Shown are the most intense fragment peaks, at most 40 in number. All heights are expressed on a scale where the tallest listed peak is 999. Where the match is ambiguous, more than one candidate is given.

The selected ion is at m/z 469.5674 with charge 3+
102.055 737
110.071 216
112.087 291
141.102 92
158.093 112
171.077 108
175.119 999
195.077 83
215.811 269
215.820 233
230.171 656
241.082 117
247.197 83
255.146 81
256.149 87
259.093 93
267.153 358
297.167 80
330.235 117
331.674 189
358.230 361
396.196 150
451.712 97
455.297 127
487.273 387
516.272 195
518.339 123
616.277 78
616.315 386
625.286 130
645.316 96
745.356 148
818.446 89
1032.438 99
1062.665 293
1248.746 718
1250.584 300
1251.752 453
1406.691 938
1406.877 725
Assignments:
mz,ion
175.119,y1 +R
267.153,y4²⁺ +AMR
331.674,y5²⁺ +E
396.196,y6²⁺ +E
358.230,b1 +[TMT6plex]-Q
487.273,b2 +E
616.315,b3 +E
745.356,b4 +E
158.093,y1-NH3
516.272,y4-NH3
645.316,y5-NH3
451.712,y7-H2O²⁺
1032.438,y8-NH3
330.235,a1
1406.691,precursor
102.055,imm E
112.087,imm R-NH3
230.171,cleaved tag
Possible identities:
#1 [TMT6plex]-QEEEEAMRR (99%)
Mods: a TMT 6/10/11-plex tag on the N-terminus
Error: -1.3 ppm
Intensity explained: 58%
Cleavages seen: 6 of 8
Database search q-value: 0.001
Organism: Homo sapiens
Observed mass: 1405.680 Da
Order not fixed by the main ion series: A6-R8

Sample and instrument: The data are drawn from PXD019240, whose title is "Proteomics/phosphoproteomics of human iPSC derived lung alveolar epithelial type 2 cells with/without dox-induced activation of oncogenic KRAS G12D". The sample is from Homo sapiens. Sample conditions: strain: iPSC line with NKX2-1 GFP and SFTPC tdTomato reporters; material: iPSC-derived alveolar epithelial type 2 cells; genotype: doxycycline-inducible KRAS G12D in AAVS1; extract: whole proteome; tmt mix: doxycycline vs vehicle. The digestion used trypsin. Tandem mass spectra were obtained on Q Exactive HF-X. Charge deconvolution was applied to those fragments whose charge was readable.